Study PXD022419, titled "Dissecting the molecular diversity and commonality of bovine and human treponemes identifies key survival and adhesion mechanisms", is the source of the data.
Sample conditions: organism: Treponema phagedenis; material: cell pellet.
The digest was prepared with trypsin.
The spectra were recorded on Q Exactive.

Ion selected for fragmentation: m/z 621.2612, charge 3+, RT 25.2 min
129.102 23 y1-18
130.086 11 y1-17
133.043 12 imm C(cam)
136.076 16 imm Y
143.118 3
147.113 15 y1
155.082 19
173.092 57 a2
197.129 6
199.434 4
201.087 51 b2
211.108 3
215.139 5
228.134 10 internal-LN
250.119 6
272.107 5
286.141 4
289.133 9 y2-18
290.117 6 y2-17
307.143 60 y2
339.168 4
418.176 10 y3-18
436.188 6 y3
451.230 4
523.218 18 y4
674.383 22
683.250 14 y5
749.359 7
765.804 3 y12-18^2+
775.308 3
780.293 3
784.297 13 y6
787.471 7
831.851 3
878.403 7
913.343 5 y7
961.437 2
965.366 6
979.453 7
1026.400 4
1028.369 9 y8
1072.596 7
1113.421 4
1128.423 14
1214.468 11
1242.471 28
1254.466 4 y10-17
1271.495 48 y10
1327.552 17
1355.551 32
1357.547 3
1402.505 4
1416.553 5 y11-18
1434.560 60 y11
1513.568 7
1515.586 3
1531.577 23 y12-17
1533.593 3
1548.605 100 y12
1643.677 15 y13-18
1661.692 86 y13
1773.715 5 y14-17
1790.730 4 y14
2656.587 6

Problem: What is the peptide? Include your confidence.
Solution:
#1 AELNYSRDETC[+57.0215]SEC[+57.0215]K - 0.99